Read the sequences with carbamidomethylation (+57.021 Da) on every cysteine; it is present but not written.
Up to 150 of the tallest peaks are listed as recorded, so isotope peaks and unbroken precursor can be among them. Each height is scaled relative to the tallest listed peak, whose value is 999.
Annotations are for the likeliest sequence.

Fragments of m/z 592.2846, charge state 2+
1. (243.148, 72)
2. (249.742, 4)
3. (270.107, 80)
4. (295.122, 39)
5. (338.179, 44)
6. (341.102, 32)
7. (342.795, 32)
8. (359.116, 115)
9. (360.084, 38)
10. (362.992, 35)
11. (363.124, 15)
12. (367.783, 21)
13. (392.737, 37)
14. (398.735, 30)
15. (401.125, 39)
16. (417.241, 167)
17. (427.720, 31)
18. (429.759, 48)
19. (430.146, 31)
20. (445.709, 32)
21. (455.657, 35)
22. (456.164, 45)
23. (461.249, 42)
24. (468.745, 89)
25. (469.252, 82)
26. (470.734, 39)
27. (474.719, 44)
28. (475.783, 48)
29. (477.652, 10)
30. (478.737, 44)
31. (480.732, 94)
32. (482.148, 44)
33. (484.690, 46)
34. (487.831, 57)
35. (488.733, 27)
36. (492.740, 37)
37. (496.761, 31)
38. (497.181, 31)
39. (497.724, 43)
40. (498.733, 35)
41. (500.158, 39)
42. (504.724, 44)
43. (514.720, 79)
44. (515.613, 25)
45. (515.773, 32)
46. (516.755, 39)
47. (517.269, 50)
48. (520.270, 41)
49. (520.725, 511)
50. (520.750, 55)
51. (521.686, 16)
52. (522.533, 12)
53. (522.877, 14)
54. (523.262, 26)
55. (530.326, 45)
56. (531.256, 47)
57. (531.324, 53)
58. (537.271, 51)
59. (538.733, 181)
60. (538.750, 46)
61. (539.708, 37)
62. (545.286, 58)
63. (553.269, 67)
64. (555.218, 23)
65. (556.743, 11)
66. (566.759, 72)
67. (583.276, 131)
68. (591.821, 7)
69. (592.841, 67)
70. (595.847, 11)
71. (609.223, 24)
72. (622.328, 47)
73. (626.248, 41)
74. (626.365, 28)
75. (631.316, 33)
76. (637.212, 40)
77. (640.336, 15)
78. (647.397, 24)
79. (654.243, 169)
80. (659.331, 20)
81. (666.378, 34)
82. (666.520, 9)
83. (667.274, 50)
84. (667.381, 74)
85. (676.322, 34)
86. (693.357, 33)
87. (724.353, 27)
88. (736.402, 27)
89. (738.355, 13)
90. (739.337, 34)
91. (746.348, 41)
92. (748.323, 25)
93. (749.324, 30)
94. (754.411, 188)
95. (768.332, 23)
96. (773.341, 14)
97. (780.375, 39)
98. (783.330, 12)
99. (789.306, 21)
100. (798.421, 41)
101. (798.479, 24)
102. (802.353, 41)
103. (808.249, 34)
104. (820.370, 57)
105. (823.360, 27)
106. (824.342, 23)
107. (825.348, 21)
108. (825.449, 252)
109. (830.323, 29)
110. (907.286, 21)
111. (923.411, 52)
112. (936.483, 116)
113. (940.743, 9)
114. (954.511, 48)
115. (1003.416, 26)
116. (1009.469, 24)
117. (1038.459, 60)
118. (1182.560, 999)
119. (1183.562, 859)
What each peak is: 338.179 internal SHL, 341.102 b3-H2O, 359.116 b3, 417.241 y5, 468.745 y10-NH3++, 500.158 b5-NH3, 530.326 y6, 583.276 p-H2O++, 626.248 a6, 637.212 b6-NH3, 654.243 b6, 667.381 y7, 736.402 y8-H2O, 754.411 y8, 824.342 b8, 825.348 b8 13C, 825.449 y9, 923.411 b9, 936.483 y10-NH3, 1183.562 p
Candidate: DDQASHLGVGGK 99%
Elemental formula: C48H78N16O19
Theoretical neutral mass: 1182.5629 Da
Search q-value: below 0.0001
Protein: Rho GTPase-activating protein 18 (ARHGAP18, A0AAF6DLS1)
Location: 203-214
Taxon: Bos taurus
Measured neutral mass: 1182.555 Da
Order not shown by the fragments: D1-Q3, G10-K12

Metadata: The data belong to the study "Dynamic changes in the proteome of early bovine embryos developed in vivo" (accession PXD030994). Sample: Bos taurus. The sample: strain: Holstein (donor dams); material: pooled embryos; setting: developed in vivo; time: blastocyst. The protease used was trypsin. For these measurements the instrument was timsTOF Pro.